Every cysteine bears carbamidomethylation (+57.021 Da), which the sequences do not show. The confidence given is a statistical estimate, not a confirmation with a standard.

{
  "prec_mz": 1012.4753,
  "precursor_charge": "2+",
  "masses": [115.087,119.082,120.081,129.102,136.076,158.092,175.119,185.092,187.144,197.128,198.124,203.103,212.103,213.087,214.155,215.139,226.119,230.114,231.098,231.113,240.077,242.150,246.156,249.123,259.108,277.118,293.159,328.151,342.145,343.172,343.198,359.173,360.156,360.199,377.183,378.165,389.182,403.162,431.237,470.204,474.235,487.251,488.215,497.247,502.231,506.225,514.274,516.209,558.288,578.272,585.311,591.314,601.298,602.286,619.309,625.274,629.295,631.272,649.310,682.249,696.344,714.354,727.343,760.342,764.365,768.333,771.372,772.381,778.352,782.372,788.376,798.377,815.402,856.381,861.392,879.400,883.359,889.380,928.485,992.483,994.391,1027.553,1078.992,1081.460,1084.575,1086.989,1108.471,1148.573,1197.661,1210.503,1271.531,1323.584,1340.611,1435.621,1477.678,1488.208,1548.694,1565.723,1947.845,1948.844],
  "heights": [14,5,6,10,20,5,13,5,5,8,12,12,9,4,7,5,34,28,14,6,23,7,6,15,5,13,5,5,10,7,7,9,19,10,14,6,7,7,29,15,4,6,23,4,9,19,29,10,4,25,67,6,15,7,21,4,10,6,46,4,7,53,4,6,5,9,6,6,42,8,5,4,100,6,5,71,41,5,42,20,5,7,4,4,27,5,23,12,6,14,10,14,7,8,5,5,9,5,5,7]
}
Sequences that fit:
1. (pyro)-EIWGS(ph)QLGVITEAM(ox)ANAR, 0.99
Theoretical neutral mass: 2022.9234 Da
Precursor error: +6.2 ppm
Matched intensity: 46%
Backbone bonds with an ion: 10 of 17
Precursor neutral mass: 2022.936 Da
Fragment matches:
815.40  y8-CH4SO
879.40  y8
585.31  y6-CH4SO
714.35  y7-CH4SO
649.31  y6
928.49  y9-CH4SO
778.35  y7
514.27  y5-CH4SO
431.24  y4
1084.58  y11-CH4SO
578.27  y5
992.48  y9
175.12  y1
1148.57  y11
360.20  y3
197.13  a2
1027.55  y10-CH4SO
343.17  y3-NH3
1197.66  y12-CH4SO
246.16  y2
760.34  y7-H2O
861.39  y8-H2O
158.09  y1-NH3

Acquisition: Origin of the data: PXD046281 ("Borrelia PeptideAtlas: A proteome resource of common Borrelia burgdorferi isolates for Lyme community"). Taxonomy: Borreliella burgdorferi.